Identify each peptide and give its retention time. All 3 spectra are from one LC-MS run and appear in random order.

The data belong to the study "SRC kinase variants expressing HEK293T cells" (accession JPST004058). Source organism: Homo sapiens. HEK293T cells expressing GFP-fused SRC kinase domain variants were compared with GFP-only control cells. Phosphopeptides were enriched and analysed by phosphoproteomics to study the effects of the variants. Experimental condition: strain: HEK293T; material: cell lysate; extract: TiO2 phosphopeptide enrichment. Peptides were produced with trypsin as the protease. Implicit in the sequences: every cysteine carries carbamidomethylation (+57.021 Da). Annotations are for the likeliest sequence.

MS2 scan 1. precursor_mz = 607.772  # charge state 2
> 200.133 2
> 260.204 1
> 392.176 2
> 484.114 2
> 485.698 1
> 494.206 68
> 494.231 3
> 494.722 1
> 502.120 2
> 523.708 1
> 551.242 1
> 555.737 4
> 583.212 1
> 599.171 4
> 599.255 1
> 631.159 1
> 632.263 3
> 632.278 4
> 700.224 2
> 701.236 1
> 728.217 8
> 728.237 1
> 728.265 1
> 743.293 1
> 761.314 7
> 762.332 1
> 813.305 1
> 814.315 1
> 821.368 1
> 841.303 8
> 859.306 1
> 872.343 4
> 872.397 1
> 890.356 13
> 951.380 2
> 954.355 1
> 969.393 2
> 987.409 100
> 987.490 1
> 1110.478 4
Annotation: 484.114 [int(EEY(ph)-H2O)], 485.698 [y7-NH3^2+], 494.206 [y7^2+], 502.120 [int(EEY(ph))], 599.255 [precursor-NH3^2+], 632.263 [y4], 728.217 [int(PEEY(ph)E)], 761.314 [y5], 841.303 [int(PEEY(ph)EL)], 872.343 [y6-H2O], 890.356 [y6], 969.393 [y7-H2O], 987.409 [y7]
Assignment: NLPEEY(ph)ELK
How sure: 0.99
Runners-up: -
Elution time: 27.8 minutes

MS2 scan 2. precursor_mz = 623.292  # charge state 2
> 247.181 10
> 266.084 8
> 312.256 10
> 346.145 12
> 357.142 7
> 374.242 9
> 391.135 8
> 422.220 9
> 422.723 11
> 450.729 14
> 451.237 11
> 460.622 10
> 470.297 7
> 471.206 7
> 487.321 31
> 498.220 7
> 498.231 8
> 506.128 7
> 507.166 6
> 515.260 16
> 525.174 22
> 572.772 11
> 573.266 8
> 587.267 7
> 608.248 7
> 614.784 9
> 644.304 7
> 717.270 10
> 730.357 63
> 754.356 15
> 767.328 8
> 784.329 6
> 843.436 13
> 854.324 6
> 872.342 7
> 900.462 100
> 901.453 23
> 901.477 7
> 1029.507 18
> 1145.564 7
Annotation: 374.242 [y3], 422.220 [y6^2+], 450.729 [y7^2+], 470.297 [y4-NH3], 487.321 [y4], 498.220 [b5-H2O], 515.260 [y8^2+], 572.772 [y9^2+], 614.784 [precursor-NH3^2+], 730.357 [y5], 843.436 [y6], 854.324 [b7-H2O], 872.342 [b7], 900.462 [y7], 1029.507 [y8]
Assignment: TDEGIY(ph)LQVK
How sure: 0.99
Runners-up: -
Elution time: 32.5 minutes

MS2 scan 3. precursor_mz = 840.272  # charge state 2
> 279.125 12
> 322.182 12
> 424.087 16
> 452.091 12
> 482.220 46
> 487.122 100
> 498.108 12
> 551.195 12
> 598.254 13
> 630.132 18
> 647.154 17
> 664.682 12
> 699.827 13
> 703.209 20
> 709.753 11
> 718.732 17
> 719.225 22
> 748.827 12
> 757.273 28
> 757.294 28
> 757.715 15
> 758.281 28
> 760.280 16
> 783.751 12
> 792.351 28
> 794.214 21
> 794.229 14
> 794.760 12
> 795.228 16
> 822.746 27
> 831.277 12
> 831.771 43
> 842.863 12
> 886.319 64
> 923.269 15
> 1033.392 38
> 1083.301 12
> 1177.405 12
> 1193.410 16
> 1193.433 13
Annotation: 322.182 [y2], 482.220 [y3], 487.122 [b3], 630.132 [b4-NH3], 647.154 [b4], 718.732 [y9^2+], 757.273 [y5], 794.229 [b5], 831.277 [precursor-H2O^2+], 831.771 [precursor-NH3^2+], 886.319 [y6], 923.269 [b6], 1033.392 [y7], 1083.301 [b7], 1193.410 [y8]
Assignment: DQY(ph)CFECDCFR
How sure: 0.99
Runners-up: -
Elution time: 29.9 minutes